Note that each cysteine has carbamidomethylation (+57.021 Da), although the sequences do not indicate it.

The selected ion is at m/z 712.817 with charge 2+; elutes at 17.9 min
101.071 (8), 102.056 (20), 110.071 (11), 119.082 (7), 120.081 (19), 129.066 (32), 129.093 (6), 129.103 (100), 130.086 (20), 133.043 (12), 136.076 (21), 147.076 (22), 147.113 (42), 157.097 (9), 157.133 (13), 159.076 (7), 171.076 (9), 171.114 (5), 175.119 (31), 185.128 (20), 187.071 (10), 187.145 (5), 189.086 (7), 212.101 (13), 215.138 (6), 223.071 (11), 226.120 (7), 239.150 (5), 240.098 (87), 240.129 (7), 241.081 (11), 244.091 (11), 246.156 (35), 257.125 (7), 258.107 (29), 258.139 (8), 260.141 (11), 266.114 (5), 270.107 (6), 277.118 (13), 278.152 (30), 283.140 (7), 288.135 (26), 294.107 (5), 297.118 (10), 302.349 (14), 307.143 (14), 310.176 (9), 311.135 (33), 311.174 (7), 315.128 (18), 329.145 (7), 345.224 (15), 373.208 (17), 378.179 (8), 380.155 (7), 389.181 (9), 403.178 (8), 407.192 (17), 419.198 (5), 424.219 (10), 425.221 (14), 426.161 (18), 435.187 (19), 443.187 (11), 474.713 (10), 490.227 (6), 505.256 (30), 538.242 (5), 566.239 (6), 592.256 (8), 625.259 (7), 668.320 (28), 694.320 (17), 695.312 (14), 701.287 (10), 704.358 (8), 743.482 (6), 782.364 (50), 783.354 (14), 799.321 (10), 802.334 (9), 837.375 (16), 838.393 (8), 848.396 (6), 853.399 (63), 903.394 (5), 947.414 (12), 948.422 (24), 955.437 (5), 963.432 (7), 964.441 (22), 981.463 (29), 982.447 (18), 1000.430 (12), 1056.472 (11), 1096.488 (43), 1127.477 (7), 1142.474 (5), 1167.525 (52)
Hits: {"EQADQANYCVAR": "almost certain, 99%"}
Explained intensity: 42%
Cleavages seen: 10 of 11
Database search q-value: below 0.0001
Measured neutral mass: 1423.619 Da
Order taken from the database: E1-Q2
Explained peaks: 175.119 -> y1; 246.156 -> y2; 345.224 -> y3; 505.256 -> y4; 668.320 -> y5; 782.364 -> y6; 853.399 -> y7; 981.463 -> y8; 1096.488 -> y9; 1167.525 -> y10; 258.107 -> b2; 329.145 -> b3; 964.441 -> y8-NH3; 240.098 -> b2-H2O; 241.081 -> b2-NH3; 311.135 -> b3-H2O; 426.161 -> b4-H2O; 625.259 -> b6-H2O; 102.056 -> a1; 315.128 -> QAD internal; 443.187 -> QADQ internal; 101.071 -> Q immonium; 133.043 -> C(cam) immonium; 136.076 -> Y immonium

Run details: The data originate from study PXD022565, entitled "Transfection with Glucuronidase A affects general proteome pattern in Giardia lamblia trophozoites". The material is from Giardia duodenalis assemblage B. Sample details: strain: WBC6; material: trophozoites; genotype: wild type (untransfected); medium: modified TYI-S-33. Digest: trypsin. Acquisition details: instrument Q Exactive HF, fragmentation HCD.